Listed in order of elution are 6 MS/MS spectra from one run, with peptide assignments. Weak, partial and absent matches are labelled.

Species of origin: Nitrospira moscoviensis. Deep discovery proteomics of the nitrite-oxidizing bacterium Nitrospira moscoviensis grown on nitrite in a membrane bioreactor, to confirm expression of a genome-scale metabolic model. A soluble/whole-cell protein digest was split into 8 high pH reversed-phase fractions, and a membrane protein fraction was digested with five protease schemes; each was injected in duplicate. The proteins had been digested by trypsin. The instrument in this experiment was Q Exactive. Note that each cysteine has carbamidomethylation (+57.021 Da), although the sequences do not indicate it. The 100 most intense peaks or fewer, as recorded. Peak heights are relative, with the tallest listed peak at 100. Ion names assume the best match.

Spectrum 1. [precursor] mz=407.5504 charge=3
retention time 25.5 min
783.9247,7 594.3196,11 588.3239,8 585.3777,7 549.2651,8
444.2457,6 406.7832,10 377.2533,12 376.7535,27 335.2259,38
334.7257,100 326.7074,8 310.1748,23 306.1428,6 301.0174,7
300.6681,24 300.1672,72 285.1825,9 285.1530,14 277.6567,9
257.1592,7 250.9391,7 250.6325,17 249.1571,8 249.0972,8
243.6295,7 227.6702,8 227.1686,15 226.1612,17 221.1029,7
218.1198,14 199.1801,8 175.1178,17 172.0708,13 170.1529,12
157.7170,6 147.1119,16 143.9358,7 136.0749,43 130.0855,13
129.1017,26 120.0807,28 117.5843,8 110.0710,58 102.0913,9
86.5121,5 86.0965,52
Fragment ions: no ion series assigned
ID: no reliable match

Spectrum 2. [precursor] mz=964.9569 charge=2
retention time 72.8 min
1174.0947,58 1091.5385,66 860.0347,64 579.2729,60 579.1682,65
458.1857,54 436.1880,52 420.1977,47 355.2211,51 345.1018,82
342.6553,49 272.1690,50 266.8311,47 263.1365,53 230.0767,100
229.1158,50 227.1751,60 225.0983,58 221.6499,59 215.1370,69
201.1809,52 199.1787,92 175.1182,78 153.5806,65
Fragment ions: no ion series assigned
ID: no confident match

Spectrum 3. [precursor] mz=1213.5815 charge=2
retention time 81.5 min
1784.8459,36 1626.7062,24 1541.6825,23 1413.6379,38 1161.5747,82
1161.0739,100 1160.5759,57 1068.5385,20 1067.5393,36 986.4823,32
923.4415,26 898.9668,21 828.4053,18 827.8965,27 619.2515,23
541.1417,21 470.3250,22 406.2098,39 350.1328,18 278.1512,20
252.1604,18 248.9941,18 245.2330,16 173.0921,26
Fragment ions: no ion series assigned
ID: no confident match

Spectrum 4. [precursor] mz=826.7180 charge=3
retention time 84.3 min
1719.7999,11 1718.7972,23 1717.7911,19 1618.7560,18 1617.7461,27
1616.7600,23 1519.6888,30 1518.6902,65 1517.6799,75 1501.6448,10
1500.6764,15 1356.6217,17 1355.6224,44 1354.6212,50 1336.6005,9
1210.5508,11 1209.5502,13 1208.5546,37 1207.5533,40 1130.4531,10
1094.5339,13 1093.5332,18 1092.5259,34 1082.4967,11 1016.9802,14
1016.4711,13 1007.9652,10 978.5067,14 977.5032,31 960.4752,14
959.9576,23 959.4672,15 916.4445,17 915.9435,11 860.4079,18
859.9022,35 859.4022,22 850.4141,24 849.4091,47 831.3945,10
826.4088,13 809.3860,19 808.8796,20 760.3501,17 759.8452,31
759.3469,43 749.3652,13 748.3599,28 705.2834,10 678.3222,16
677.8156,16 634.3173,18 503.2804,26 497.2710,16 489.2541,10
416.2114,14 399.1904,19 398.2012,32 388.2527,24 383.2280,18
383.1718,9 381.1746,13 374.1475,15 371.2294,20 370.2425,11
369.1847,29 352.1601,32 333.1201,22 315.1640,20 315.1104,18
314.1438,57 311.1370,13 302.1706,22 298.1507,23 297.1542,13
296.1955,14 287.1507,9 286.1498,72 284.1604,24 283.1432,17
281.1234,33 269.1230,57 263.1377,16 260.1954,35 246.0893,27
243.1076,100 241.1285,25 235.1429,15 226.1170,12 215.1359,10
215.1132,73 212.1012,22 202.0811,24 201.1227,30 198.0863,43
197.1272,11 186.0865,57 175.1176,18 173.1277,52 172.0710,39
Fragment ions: no ion series assigned
ID: no reliable match
Part of the spectrum fits: AGGGAMNSLTVYFDDKTNMDQLK, 3+, precursor 826.05. Ions: b3 186.0865, b4 243.1076, y2 260.1954, b5 314.1438, y3 388.2527, y4 503.2804, b9 759.3469, y7 849.4091, b11 959.4672, y8 977.5032, y13 1616.7600

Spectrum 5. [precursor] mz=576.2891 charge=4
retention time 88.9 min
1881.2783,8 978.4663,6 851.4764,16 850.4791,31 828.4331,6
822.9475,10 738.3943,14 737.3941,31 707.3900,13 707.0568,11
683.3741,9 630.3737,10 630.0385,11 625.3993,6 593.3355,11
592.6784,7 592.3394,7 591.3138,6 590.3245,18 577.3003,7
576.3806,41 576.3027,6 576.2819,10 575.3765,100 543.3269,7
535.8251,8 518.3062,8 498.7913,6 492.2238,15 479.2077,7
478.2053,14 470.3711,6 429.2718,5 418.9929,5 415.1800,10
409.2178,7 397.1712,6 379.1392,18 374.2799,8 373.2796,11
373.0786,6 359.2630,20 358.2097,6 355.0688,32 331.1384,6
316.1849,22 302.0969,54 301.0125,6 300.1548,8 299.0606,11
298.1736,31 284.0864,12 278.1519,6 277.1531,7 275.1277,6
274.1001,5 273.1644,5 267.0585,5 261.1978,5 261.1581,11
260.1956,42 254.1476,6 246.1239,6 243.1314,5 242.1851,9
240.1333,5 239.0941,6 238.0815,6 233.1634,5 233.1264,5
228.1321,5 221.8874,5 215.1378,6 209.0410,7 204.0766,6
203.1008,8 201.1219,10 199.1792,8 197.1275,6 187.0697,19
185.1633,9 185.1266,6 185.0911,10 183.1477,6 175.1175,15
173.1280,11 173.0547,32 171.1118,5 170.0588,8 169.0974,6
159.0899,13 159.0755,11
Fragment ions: no ion series assigned
ID: not identified

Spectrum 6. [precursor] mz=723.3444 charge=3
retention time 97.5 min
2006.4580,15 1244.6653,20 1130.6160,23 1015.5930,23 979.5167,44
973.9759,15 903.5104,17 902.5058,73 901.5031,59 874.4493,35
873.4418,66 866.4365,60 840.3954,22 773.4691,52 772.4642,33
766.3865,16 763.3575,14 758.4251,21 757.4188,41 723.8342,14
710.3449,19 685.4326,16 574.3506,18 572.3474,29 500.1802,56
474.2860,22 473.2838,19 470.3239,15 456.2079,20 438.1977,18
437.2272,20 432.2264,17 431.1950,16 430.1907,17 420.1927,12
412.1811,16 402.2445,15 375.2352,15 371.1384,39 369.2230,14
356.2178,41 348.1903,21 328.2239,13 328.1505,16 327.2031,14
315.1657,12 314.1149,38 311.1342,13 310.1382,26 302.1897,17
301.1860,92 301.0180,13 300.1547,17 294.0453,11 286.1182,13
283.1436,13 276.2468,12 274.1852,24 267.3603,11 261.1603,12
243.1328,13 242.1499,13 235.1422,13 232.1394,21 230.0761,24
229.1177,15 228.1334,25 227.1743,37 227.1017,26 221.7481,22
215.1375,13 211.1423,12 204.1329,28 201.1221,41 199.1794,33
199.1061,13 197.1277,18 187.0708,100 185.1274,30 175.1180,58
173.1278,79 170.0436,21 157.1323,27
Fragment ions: no ion series assigned
ID: none found